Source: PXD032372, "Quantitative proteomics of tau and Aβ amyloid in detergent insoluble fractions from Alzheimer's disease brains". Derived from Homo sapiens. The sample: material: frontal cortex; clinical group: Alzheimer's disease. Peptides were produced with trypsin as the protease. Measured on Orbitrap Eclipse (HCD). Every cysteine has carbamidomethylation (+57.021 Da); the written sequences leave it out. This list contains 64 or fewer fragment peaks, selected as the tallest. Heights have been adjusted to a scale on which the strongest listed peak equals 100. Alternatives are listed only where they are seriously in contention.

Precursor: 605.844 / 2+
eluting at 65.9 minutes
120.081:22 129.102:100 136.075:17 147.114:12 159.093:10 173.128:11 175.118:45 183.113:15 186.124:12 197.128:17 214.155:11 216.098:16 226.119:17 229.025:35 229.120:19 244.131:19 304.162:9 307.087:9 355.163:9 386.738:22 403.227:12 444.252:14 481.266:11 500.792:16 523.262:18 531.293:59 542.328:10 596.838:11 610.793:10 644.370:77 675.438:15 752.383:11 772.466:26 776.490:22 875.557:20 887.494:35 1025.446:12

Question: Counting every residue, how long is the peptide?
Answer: The peptide is 10 residues long.

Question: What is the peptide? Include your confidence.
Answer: [Gln->pyro-Glu]-QVLDKLQVER
Assignment confidence: high, 99%
Could also be: none

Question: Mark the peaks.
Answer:
175.118 → y1
304.162 → y2
403.227 → y3
531.293 → y4
644.370 → y5
772.466 → y6
386.738 → y6++
887.494 → y7
444.252 → y7++
500.792 → y8++
183.113 → a2
596.838 → prec-H2O++
229.120 → internal-LD
244.131 → internal-DK